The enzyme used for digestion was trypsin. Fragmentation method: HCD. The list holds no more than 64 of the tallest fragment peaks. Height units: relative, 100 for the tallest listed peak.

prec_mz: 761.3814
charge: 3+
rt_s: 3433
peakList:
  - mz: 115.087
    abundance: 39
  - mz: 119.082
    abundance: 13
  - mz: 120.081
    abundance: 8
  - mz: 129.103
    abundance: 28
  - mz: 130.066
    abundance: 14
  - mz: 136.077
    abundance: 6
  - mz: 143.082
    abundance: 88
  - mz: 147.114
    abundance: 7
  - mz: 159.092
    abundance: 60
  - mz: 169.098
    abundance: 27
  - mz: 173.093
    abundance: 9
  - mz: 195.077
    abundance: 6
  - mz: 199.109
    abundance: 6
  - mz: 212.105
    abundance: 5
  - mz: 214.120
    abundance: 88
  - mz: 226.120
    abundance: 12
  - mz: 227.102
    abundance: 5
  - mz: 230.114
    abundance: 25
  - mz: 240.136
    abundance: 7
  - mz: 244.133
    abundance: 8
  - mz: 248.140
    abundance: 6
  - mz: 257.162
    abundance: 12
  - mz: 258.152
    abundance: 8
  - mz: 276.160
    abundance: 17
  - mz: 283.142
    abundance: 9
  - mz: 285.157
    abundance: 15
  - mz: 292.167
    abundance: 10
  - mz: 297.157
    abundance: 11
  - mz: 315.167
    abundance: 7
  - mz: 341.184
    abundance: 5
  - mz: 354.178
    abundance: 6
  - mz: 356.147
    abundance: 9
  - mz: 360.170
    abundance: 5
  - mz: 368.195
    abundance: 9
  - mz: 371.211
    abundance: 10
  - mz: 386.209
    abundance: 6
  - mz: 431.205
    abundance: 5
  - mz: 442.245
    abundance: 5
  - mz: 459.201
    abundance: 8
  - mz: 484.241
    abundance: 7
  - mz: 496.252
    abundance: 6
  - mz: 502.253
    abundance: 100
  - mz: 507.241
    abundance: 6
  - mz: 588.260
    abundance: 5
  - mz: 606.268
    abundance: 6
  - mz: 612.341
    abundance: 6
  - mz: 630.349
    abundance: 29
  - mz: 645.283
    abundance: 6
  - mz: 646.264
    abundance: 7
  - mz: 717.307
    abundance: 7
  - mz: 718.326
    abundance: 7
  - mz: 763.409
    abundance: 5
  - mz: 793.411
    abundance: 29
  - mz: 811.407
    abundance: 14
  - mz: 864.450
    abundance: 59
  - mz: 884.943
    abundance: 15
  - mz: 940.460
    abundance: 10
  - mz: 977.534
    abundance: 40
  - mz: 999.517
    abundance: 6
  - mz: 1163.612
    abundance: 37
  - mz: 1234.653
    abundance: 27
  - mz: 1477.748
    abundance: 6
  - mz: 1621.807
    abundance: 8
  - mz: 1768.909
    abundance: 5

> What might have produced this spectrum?
AAAATQFGSGWAWLAYKPEEK (prob. 0.99)

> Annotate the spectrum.
147.114 y1, 276.160 y2, 502.253 y4, 630.349 y5, 793.411 y6, 864.450 y7, 977.534 y8, 1163.612 y9, 1234.653 y10, 1477.748 y12, 1621.807 y14, 811.407 y14^2, 884.943 y15^2, 143.082 b2, 214.120 b3, 285.157 b4, 386.209 b5, 129.103 y1-18, 484.241 y4-18, 612.341 y5-18, 940.460 y16-17^2, 368.195 b5-18, 496.252 b6-18, 115.087 a2, 257.162 a4, 173.093 internal-AT, 199.109 internal-PE-28, 212.105 internal-TQ-18, 226.120 internal-AAT-18, 227.102 internal-PE, 230.114 internal-TQ, 244.133 internal-AAT, 292.167 internal-YK, 315.167 internal-AAAT, 356.147 internal-PEE, 371.211 internal-AWL, 442.245 internal-AWLA, 120.081 imm. F, 136.077 imm. Y, 159.092 imm. W

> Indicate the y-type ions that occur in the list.
y1, y2, y4, y5, y6, y7, y8, y9, y10, y12, y14 and y15.